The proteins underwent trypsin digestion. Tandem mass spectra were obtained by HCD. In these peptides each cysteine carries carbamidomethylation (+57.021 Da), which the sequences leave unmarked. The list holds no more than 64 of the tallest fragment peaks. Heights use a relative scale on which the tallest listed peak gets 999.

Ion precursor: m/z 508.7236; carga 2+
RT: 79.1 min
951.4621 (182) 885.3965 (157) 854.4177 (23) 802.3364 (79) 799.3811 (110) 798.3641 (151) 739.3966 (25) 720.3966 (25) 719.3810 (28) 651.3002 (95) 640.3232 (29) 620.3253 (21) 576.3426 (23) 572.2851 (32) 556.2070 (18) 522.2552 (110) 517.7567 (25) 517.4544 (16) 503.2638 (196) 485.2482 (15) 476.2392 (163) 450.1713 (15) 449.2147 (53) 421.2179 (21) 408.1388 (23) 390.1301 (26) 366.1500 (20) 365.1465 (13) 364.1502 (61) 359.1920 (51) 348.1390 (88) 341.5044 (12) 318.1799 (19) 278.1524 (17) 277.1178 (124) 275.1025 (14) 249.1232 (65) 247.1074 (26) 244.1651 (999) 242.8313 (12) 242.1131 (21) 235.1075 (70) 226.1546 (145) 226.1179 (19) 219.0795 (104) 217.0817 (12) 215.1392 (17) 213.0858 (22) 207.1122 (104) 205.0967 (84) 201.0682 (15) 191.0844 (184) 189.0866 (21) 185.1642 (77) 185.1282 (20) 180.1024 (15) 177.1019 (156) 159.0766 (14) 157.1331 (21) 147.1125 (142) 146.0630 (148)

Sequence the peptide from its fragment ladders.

Precursor: m/z 508.7236; charge: 2+; neutral mass: 1015.433 Da.

We read the y series from the C-terminus, starting from water plus a proton (19.018):
y1 147.1125: +128.0947 = K
y2 244.1651: +97.0526 = P
y3 359.1920: +115.0269 = D
y4 522.2552: +163.0632 = Y
y5 651.3002: +129.0450 = E
y6 798.3641: +147.0639 = F
y7 885.3965: +87.0324 = S
Subtract the last y ion from the whole peptide (MH+): 131.04 = M

b series, N-terminal end first, starting from the mass of a proton (1.007):
b2 219.0795: +218.0722 = a gap that may be A + M(+15.99), or M + S (this step gives no order)
b3 366.1500: +147.0705 = F

Peptide: MSFEYDPK | calculated mass: 1015.432 Da.

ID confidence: 99%
Fragment ions:
- y1, 147.11
- a2, 191.08
- b2-H2O, 201.07
- internal SF-CO, 207.11
- internal DP, 213.09
- b2, 219.08
- y2-H2O, 226.15
- internal SF, 235.11
- y2, 244.17
- internal FE-CO, 249.12
- internal FE, 277.12
- b3-H2O, 348.14
- y3, 359.19
- internal SFE, 364.15
- b3, 366.15
- internal EYD-H2O, 390.13
- internal EYD, 408.14
- y4, 522.26
- y5, 651.30
- y6, 798.36
- y7, 885.40